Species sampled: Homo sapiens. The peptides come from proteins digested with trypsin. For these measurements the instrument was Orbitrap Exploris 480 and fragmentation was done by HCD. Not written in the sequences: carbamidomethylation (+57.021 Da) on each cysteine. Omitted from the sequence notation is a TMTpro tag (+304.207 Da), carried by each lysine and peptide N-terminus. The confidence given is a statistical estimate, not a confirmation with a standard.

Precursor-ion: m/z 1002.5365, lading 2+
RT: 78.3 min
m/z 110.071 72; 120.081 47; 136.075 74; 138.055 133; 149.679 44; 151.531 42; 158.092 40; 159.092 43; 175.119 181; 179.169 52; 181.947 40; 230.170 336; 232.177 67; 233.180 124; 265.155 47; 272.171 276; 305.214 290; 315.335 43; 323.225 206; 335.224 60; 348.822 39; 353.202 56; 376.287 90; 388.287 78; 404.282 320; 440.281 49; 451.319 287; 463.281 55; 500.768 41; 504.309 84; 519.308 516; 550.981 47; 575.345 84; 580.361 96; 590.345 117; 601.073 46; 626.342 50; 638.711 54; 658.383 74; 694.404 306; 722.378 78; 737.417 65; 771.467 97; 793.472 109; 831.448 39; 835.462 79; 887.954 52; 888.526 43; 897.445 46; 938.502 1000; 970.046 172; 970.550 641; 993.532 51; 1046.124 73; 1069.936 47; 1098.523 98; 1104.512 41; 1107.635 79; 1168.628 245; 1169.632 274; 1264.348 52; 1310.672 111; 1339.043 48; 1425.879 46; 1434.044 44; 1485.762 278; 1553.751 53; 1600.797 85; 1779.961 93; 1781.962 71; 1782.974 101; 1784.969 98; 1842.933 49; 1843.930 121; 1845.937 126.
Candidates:
1. VDAFCGGSIVNEK | secure
Mass error: -2.9 ppm
Cleavages seen: 10 of 12
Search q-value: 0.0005
Source protein: Coagulation factor IX (F9, P00740)
Residues: 248-260
Species: Homo sapiens
Order taken from the database: G6-S8
Assignments: b2 at 519.308, b1 at 404.282, y3 at 694.404, tag ion at 305.214, y1 at 451.319, y11 at 1485.762, b3 at 590.345, b10 at 1310.672, y4 at 793.472, b8 at 1098.523, y2 at 580.361, a1 at 376.287, y12 at 1600.797, y8 at 1107.635, b4 at 737.417, b12 at 1553.751, prec-H2O++ at 993.532, Imm-F at 120.081, b5 at 897.445